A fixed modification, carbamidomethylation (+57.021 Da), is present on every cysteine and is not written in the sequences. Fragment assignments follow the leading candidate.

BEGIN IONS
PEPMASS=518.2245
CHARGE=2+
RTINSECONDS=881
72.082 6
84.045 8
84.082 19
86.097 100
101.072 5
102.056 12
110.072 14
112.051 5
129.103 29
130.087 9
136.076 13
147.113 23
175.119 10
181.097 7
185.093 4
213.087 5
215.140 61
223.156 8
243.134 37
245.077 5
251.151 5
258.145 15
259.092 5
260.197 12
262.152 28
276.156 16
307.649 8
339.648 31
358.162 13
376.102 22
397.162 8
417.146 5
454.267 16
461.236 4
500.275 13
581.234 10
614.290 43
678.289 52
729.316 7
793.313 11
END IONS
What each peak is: 175.119 (y1); 262.152 (y2); 581.234 (y5); 678.289 (y6); 339.648 (y6++); 793.313 (y7); 397.162 (y7++); 243.134 (b2); 358.162 (b3); 614.290 (y6-CH4SO); 307.649 (y6-CH4SO++); 729.316 (y7-CH4SO); 215.140 (a2); 185.093 (int DP-CO); 213.087 (int DP); 245.077 (int ED); 417.146 (int DPGM[+15.9949]); 84.045 (immonium E-H2O); 86.097 (immonium L/I); 102.056 (immonium E)
Putative peptide: LEDPGM[+15.9949]DSR
How sure: near certain, 99%
Elemental formula: C40H66N12O18S; Calculated monoisotopic mass: 1034.4339 Da; Mass error: +0.6 ppm; Intensity explained: 65%; Cleavages seen: 5 of 8; Protein: Ras-related protein Rab-44 (RAB44, Q7Z6P3); Position in protein: 801-809; Measured neutral mass: 1034.434 Da; Order taken from the database: L1-E2, G5-D7

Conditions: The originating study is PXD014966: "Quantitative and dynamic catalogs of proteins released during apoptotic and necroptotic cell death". The sample was obtained from Homo sapiens. enzyme=trypsin. Fragmentation was carried out by HCD.